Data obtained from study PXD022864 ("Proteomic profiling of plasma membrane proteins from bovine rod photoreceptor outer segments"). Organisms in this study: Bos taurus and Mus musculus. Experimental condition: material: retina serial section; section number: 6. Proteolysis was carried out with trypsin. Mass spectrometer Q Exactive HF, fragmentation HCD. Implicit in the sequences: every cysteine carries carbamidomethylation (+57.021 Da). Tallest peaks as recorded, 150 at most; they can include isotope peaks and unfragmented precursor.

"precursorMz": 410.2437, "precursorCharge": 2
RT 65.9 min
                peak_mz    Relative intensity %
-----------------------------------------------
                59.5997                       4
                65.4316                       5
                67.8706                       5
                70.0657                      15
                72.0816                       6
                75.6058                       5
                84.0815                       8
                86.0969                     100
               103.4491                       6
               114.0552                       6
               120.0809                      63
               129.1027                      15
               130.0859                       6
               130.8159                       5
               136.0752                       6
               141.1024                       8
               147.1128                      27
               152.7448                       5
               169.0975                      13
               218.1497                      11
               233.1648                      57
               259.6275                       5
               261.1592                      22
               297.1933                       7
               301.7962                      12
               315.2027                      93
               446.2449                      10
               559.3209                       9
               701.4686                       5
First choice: LFLMPAK, 0.99
Elemental formula: C40H66N8O8S
Monoisotopic mass: 818.4724 Da
Precursor error: +0.5 ppm
Intensity explained: 84%
Backbone bonds with an ion: 5 of 6
Residues the ladder does not order: L1-F2
Annotated peaks:
* 147.1128 = y1
* 218.1497 = y2
* 315.2027 = y3
* 446.2449 = y4
* 261.1592 = b2
* 129.1027 = y1-H2O
* 130.0859 = y1-NH3
* 297.1933 = y3-H2O
* 233.1648 = a2
* 141.1024 = int. PA-CO
* 169.0975 = int. PA
* 70.0657 = P immonium
* 84.0815 = K-NH3 immonium
* 86.0969 = L/I immonium
* 120.0809 = F immonium